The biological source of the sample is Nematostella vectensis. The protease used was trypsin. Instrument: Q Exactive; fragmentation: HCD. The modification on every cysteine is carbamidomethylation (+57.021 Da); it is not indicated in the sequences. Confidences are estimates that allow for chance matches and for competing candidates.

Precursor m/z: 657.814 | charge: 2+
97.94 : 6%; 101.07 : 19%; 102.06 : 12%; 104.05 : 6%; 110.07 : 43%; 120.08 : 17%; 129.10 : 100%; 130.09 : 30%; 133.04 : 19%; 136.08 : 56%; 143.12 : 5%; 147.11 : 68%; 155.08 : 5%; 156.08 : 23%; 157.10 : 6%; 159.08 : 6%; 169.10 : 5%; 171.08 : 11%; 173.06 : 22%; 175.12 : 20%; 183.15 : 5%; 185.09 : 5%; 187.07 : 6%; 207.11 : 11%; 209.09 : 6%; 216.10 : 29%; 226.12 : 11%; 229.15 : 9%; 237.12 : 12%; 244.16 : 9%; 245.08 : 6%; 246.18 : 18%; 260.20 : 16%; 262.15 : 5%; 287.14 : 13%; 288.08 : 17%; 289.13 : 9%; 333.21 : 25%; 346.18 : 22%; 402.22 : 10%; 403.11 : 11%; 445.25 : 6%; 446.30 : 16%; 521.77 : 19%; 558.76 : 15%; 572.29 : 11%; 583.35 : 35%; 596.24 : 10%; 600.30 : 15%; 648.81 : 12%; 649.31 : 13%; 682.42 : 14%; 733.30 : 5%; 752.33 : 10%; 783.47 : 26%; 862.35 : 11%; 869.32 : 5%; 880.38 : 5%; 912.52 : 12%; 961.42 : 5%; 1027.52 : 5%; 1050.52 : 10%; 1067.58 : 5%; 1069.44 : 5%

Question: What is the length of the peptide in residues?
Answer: The peptide is 12 residues long.

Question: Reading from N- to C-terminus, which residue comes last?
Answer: Lysine, i.e. K.

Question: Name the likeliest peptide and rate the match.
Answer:
* DGDDETVHLSVK [0.99]

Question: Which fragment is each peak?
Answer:
  147.11 y1
  246.18 y2
  333.21 y3
  446.30 y4
  583.35 y5
  682.42 y6
  783.47 y7
  912.52 y8
  600.30 y11++
  173.06 b2
  288.08 b3
  403.11 b4
  869.32 b8
  1069.44 b10
  129.10 y1-H2O
  130.09 y1-NH3
  229.15 y2-NH3
  648.81 parent-H2O++
  102.06 Imm-E
  110.07 Imm-H
  649.31 parent-H2O++ iso1

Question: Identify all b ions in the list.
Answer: b2, b3, b4, b8 and b10.